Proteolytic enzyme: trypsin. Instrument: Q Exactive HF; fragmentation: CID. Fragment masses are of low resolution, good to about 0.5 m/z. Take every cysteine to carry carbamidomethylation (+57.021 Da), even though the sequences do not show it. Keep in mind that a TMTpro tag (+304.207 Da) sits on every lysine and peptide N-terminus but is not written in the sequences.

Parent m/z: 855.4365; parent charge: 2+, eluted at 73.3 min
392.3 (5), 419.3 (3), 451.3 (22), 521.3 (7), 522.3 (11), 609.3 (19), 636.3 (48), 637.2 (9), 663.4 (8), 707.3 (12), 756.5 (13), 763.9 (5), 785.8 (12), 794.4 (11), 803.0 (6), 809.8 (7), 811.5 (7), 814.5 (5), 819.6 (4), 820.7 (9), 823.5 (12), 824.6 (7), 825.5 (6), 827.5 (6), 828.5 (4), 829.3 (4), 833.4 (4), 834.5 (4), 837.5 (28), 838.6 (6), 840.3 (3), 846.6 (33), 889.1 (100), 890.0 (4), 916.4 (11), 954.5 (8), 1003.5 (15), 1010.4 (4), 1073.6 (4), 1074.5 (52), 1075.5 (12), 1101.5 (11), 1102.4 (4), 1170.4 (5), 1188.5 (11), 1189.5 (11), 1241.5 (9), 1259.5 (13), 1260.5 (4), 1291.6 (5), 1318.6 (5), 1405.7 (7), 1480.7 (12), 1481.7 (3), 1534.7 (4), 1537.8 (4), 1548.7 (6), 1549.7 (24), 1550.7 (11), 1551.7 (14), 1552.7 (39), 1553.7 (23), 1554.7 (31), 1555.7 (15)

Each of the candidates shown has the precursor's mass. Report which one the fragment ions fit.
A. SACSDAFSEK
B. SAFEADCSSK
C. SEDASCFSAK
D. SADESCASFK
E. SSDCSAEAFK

Result: C, SEDASCFSAK.

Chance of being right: 99%
What each peak is:
451.3 → y1
522.3 → y2
609.3 → y3
756.5 → y4
916.4 → y5
1003.5 → y6
1074.5 → y7
1189.5 → y8
1318.6 → y9
392.3 → b1
521.3 → b2
636.3 → b3
707.3 → b4
794.4 → b5
954.5 → b6
1101.5 → b7
1188.5 → b8
1259.5 → b9
1170.4 → b8-H2O
1241.5 → b9-H2O
1073.6 → a7
846.6 → prec-H2O++
637.2 → b3 M+1
1075.5 → y7 M+1
1102.4 → b7 M+1
1260.5 → b9 M+1